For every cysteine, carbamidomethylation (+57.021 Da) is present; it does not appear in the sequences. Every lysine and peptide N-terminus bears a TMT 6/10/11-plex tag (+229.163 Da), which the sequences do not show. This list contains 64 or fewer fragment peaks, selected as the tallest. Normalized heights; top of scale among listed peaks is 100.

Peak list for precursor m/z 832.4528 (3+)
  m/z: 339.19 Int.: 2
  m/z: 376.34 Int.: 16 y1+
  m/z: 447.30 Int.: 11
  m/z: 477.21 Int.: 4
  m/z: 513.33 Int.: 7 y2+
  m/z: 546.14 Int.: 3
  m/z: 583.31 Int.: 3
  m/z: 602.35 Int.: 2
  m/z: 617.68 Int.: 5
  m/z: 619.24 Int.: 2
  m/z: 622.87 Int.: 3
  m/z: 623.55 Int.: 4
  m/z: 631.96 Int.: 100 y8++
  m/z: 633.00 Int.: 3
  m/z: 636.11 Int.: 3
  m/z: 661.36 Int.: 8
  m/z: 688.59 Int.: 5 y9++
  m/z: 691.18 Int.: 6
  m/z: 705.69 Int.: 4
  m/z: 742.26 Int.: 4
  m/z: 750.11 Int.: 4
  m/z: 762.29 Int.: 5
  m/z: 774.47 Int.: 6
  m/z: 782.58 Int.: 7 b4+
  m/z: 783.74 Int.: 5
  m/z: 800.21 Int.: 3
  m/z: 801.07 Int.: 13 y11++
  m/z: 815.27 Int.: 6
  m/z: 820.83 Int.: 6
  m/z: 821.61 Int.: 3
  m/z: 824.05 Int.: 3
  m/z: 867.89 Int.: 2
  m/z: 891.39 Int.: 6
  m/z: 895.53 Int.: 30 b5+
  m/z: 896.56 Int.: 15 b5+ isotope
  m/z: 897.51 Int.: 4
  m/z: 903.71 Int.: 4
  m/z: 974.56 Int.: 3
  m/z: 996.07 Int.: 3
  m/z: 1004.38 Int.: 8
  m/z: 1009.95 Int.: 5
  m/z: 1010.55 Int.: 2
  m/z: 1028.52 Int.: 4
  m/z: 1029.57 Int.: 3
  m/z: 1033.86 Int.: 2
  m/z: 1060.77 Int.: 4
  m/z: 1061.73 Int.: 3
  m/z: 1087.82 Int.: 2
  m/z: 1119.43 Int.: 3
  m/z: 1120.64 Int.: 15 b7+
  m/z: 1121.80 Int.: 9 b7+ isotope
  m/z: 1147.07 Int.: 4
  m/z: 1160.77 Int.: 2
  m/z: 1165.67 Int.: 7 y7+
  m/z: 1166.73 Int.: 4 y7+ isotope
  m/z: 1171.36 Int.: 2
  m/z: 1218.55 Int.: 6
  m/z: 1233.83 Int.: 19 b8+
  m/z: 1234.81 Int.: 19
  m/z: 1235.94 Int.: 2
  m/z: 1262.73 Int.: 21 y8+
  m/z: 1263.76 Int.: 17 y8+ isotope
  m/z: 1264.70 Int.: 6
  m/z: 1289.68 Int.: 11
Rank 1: FELYLPQIPPYYNDHK [99%]
PTMs: only the fixed ones
Precursor error: +2.5 ppm
Intensity explained: 56%
Bond coverage: 7 of 15
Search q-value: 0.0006
From protein: S-adenosylmethionine-dependent methyltransferase (PAPYR_994, A0ABQ8UTB0)
Position in protein: 52-67
Precursor neutral mass: 2494.337 Da
Stretches of unproven order: F1-Y4, P6-Q7, P10-D14

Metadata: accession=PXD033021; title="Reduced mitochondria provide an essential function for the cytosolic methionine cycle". The sample comes from Paratrimastix pyriformis. The sample: material: cells; tmt channels: differential centrifugation subcellular fractions (LOPIT). The sample was digested using trypsin. MS instrument: Orbitrap Fusion | fragmentation: CID. MS2 resolution: low (0.5 m/z tolerance).